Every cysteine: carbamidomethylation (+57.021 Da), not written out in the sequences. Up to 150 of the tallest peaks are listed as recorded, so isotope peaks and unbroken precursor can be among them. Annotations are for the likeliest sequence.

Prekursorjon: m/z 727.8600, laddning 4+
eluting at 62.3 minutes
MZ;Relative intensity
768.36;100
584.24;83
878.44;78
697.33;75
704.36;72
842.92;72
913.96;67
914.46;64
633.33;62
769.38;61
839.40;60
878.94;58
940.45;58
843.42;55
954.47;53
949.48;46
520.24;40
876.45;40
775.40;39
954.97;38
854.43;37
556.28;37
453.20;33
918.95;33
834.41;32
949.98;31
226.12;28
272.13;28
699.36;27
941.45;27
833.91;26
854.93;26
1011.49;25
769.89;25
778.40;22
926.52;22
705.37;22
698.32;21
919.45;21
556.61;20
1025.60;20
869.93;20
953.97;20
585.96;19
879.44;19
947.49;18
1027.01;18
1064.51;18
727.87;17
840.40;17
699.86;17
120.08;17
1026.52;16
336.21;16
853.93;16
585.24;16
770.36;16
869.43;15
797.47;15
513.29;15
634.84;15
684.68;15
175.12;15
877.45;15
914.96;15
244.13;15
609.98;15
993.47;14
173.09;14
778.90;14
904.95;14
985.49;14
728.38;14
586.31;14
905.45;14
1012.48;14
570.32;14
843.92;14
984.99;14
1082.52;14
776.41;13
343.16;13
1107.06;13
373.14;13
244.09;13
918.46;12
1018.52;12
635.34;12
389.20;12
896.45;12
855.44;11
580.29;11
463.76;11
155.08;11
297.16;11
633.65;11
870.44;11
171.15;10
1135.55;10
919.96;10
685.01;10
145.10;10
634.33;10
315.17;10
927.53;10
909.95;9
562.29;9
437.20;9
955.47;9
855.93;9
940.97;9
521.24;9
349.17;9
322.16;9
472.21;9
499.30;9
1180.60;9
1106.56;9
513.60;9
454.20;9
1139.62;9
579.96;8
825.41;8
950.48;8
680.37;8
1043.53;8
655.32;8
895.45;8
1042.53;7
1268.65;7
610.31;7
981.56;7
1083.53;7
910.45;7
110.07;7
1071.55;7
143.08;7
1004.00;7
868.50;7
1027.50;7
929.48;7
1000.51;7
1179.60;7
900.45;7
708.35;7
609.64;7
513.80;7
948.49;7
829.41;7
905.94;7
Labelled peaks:
| m/z | ion |
|---|---|
| 110.07 | immonium H |
| 120.08 | immonium F |
| 143.08 | AA internal |
| 145.10 | AT-CO internal |
| 155.08 | AT-H2O internal |
| 171.15 | a2 |
| 173.09 | AT internal |
| 175.12 | y1 |
| 226.12 | AAT-H2O internal |
| 244.09 | NE internal |
| 244.13 | AAT internal |
| 272.13 | EAA internal |
| 315.17 | AAAT internal |
| 322.16 | y2 |
| 336.21 | b3 |
| 343.16 | EVN internal |
| 349.17 | y5++ |
| 373.14 | NEE internal |
| 389.20 | y3-CH4SO |
| 453.20 | y3 |
| 454.20 | y3 iso1 |
| 463.76 | b8++ |
| 472.21 | EVNE internal |
| 513.29 | b9++ |
| 513.80 | b9++ iso1 |
| 520.24 | y4-CH4SO |
| 521.24 | y4-CH4SO iso1 |
| 562.29 | b15+++ |
| 570.32 | b10++ |
| 584.24 | y4 |
| 585.24 | y4 iso1 |
| 585.96 | b16+++ |
| 609.64 | b17+++ |
| 609.98 | b17+++ iso1 |
| 610.31 | b17+++ iso2 |
| 633.33 | b18+++ |
| 634.84 | b11++ |
| 635.34 | b11++ iso1 |
| 697.33 | y5 |
| 699.36 | b12++ |
| 699.86 | b12++ iso1 |
| 704.36 | y6-CH4SO |
| 705.37 | y6-CH4SO iso1 |
| 768.36 | y6 |
| 769.38 | b14-H2O++ |
| 769.89 | b14-H2O++ iso1 |
| 775.40 | y7-CH4SO |
| 776.41 | y7-CH4SO iso1 |
| 778.40 | b14++ |
| 778.90 | b14++ iso1 |
| 797.47 | b7 |
| 833.91 | b15-H2O++ |
| 834.41 | b15-NH3++ |
| 839.40 | y7 |
| 840.40 | y7 iso1 |
| 842.92 | b15++ |
| 843.42 | b15++ iso1 |
| 843.92 | b15++ iso2 |
| 869.43 | b16-H2O++ |
| 869.93 | b16-NH3++ |
| 876.45 | y8-CH4SO |
| 877.45 | y8-CH4SO iso1 |
| 878.44 | b16++ |
| 878.94 | b16++ iso1 |
| 879.44 | b16++ iso2 |
| 904.95 | b17-H2O++ |
| 905.45 | b17-H2O++ iso1 |
| 913.96 | b17++ |
| 914.46 | b17++ iso1 |
| 914.96 | b17++ iso2 |
| 926.52 | b8 |
| 940.45 | y8 |
| 940.97 | b18-NH3++ |
| 941.45 | y8 iso1 |
| 947.49 | y9-CH4SO |
| 948.49 | y9-CH4SO iso1 |
| 949.48 | b18++ |
| 949.98 | b18++ iso1 |
| 950.48 | b18++ iso2 |
| 984.99 | b19++ |
| 985.49 | b19++ iso1 |
| 993.47 | y9-H2O |
| 1011.49 | y9 |
| 1018.52 | y10-CH4SO |
| 1025.60 | b9 |
| 1026.52 | b20-H2O++ |
| 1027.01 | b20-NH3++ |
| 1064.51 | y10-H2O |
| 1082.52 | y10 |
| 1083.53 | y10 iso1 |
| 1106.56 | b22++ |
| 1107.06 | b22++ iso1 |
| 1135.55 | y11-H2O |
| 1139.62 | b10 |
Peptide matches:
1) VVHKSFVEVNEEGTEAAAATAAIMMM[Oxidation]R - more likely than not
2) VVHKSFVEVNEEGTEAAAATAAIMM[Oxidation]MR - less likely
3) VVHKSFVEVNEEGTEAAAATAAIM[Oxidation]MMR - less likely
These differ only in where the modification sits.
Taxon: Homo sapiens; Neutral mass: 2907.411 Da

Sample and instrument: Organism of origin: Homo sapiens. The protease used was trypsin. Fragmentation technique: HCD.